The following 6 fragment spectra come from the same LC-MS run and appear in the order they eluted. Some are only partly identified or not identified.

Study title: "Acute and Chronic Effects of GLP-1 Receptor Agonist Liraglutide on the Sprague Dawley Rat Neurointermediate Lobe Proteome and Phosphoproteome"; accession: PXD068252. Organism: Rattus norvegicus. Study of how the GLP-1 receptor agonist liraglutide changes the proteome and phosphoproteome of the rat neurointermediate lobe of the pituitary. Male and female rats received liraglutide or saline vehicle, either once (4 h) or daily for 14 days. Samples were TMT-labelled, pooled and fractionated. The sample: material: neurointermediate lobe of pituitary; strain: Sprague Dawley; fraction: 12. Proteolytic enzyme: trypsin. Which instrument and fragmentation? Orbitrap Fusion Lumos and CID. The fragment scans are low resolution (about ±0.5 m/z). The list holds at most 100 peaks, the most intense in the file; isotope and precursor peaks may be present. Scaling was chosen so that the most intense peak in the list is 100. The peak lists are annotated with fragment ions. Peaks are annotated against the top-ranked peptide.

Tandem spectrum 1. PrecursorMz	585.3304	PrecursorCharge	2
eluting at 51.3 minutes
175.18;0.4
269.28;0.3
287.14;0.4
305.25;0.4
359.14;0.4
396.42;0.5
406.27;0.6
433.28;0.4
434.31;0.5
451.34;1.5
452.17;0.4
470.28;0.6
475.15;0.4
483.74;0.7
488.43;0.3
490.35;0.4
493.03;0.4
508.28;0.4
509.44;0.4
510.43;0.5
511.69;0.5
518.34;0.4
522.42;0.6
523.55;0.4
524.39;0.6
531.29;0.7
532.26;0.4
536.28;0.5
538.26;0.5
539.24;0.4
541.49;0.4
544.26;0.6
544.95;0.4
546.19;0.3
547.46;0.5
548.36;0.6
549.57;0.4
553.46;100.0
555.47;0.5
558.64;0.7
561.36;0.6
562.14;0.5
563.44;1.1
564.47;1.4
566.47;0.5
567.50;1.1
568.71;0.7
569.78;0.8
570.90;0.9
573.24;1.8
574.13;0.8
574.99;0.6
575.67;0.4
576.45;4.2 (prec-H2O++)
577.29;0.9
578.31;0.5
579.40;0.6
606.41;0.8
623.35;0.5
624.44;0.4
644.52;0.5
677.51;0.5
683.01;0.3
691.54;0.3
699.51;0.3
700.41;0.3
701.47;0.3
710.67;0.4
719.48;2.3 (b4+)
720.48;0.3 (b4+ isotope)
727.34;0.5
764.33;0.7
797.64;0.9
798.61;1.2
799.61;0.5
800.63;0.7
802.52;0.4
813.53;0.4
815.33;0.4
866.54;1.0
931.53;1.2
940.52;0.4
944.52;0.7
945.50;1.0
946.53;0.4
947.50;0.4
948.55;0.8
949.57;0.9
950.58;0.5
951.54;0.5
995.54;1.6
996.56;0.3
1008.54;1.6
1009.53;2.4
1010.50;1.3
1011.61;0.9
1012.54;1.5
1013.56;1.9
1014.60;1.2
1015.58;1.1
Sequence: [TMTpro]-TSLLM[Oxidation]ER
Estimated probability: 0.70
Close rivals: none

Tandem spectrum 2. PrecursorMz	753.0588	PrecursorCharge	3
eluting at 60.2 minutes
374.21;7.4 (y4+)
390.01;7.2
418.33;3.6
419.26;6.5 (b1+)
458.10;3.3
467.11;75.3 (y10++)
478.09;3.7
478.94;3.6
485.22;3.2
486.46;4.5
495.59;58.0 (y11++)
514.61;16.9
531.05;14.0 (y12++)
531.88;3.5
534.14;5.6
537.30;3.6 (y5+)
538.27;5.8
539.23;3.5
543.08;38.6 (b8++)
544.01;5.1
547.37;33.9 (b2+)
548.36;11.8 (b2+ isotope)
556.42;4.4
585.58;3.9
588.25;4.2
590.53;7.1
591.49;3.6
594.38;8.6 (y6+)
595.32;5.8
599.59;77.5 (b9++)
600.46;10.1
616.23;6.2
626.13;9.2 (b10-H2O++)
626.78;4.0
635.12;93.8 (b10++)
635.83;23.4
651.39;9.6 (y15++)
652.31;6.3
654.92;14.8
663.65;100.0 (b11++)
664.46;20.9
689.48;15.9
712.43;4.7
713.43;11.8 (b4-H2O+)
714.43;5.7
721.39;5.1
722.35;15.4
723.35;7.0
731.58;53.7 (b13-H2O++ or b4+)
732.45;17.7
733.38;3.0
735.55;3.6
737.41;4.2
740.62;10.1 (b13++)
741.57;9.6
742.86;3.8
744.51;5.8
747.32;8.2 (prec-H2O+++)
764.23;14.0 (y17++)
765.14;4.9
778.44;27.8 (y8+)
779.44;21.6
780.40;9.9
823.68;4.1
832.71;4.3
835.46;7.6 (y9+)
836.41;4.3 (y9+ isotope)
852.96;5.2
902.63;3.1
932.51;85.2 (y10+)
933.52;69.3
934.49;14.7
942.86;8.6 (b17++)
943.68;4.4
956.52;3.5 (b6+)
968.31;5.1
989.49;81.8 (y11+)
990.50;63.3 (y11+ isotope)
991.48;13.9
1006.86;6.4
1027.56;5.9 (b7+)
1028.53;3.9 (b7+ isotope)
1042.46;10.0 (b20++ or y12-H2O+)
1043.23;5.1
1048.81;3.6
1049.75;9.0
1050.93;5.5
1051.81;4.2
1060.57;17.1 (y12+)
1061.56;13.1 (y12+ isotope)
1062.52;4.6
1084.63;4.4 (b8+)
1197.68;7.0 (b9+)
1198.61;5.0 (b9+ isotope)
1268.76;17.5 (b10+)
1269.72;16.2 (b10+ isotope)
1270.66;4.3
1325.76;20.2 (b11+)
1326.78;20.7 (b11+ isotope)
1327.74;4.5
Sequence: [TMTpro]-NQPSPQAGLAGPGPSGYGAAR
Estimated probability: 0.99
Close rivals: none

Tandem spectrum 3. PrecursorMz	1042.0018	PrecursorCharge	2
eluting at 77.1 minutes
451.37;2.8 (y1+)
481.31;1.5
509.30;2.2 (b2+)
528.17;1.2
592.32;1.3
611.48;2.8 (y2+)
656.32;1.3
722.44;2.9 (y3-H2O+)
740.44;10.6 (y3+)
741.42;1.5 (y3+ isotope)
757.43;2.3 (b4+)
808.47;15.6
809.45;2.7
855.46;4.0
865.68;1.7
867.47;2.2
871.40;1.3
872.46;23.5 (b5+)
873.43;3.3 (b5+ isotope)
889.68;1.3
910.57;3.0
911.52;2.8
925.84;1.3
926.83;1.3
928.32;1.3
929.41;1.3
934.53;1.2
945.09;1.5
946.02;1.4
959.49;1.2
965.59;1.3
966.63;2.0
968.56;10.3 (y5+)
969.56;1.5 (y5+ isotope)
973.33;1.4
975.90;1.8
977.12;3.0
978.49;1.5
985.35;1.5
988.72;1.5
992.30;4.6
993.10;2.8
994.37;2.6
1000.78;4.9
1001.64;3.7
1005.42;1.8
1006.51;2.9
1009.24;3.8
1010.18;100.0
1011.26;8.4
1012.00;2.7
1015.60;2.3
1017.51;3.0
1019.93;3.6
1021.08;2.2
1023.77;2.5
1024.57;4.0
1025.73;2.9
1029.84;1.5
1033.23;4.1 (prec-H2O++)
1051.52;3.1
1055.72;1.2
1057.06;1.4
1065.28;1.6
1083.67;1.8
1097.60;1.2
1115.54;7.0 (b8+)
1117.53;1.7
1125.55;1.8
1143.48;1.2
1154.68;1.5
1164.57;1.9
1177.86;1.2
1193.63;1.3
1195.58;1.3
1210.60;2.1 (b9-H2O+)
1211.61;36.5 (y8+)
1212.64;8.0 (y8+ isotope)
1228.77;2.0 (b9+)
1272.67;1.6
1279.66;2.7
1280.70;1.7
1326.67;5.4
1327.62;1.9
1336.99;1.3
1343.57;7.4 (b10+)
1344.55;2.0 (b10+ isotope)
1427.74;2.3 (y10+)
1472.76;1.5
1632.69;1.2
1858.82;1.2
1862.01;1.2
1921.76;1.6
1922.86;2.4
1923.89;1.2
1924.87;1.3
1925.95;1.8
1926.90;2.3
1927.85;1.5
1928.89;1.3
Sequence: [TMTpro]-GFM[Oxidation]TN[Deamidated]GADIDEC[Carbamidomethyl]K[TMTpro]
Estimated probability: 0.98
Close rivals: none

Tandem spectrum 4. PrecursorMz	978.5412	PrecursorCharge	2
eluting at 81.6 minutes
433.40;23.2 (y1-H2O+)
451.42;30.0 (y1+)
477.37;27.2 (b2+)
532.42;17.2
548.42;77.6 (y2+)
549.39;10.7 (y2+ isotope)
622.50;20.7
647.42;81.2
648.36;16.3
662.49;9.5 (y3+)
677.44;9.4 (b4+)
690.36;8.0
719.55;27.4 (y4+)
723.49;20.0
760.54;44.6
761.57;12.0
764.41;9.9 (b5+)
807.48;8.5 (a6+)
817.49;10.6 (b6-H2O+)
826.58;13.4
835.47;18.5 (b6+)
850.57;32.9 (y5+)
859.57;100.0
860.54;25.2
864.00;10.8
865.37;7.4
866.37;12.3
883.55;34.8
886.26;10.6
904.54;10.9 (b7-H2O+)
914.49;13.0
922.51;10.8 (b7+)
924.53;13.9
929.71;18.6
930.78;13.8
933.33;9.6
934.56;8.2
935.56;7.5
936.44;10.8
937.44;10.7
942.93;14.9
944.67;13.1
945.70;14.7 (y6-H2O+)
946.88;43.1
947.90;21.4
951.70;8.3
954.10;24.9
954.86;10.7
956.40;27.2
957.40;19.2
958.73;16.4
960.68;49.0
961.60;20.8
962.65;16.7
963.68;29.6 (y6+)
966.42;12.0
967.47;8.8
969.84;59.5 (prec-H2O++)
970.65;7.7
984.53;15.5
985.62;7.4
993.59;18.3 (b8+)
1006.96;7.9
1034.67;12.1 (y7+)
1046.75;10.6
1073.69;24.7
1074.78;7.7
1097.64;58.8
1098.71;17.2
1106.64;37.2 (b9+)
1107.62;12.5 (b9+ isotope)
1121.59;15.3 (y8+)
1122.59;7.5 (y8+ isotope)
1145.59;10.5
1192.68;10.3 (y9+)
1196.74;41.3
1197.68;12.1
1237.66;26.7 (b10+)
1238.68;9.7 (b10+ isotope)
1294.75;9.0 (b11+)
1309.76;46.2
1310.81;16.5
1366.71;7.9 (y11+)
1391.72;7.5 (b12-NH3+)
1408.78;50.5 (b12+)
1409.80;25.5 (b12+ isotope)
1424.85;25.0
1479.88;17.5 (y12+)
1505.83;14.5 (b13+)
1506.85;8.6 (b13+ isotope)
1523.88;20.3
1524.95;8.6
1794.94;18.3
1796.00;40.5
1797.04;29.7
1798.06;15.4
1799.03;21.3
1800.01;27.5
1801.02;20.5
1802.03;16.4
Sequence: [TMTpro]-GDLSSASAIMGNPK[TMTpro]
Estimated probability: 0.99
Close rivals: none

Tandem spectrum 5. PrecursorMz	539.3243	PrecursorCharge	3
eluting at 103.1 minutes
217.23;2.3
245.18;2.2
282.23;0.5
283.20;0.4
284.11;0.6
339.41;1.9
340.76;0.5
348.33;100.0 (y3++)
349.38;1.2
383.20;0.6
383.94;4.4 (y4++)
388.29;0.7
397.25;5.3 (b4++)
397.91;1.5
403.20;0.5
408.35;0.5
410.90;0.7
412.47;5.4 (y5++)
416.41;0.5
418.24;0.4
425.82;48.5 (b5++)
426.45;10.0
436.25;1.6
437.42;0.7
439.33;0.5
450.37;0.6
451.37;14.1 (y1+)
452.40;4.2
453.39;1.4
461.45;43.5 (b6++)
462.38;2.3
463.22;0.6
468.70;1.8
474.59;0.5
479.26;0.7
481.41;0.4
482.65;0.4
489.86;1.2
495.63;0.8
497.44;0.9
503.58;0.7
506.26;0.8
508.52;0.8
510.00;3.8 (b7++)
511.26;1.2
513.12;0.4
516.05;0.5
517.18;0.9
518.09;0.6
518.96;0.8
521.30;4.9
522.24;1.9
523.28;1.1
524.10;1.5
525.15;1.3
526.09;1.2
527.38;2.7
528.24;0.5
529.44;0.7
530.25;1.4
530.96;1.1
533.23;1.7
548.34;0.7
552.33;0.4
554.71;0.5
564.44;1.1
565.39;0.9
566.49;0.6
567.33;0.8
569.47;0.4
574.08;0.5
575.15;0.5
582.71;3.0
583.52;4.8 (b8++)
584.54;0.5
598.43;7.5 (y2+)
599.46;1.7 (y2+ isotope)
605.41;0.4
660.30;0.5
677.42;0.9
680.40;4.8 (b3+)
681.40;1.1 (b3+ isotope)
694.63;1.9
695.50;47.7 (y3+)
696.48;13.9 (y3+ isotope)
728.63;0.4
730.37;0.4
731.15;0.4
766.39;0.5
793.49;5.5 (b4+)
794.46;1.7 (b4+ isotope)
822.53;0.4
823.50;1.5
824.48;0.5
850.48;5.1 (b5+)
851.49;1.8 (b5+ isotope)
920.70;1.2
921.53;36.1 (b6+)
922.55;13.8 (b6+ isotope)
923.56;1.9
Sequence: [TMTpro]-MMIIGAPFK[TMTpro]
Estimated probability: 0.99
Close rivals: none

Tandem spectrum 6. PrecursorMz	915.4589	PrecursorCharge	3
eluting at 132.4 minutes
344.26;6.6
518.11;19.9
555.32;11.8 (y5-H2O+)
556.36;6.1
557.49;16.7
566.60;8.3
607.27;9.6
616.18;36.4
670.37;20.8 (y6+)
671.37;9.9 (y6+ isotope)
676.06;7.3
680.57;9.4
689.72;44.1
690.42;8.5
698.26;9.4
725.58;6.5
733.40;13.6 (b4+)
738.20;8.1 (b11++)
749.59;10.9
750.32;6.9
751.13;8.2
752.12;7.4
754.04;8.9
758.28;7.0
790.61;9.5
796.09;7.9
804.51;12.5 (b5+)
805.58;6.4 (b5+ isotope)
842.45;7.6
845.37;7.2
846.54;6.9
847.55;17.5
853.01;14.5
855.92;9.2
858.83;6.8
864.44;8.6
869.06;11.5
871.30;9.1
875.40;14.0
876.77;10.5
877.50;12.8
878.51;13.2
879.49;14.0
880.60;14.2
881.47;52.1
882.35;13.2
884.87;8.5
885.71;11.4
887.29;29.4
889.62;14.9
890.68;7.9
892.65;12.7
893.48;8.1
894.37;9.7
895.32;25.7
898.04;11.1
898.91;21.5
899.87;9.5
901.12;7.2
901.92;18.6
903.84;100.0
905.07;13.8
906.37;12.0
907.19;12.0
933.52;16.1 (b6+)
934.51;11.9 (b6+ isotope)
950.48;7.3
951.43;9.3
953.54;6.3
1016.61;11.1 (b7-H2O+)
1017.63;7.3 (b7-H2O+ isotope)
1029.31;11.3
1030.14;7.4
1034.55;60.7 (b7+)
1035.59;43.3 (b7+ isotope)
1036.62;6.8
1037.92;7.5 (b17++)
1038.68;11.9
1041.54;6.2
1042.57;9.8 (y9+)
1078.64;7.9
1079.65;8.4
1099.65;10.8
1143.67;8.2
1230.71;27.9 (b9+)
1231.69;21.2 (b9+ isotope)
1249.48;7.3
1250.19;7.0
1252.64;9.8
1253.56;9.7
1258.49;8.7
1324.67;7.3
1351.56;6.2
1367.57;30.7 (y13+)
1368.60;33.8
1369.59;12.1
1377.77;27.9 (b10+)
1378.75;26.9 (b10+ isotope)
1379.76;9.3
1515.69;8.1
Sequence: [TMTpro]-LDLSAETPVFPGNGDEQPLTENP
Estimated probability: 0.90
Close rivals: none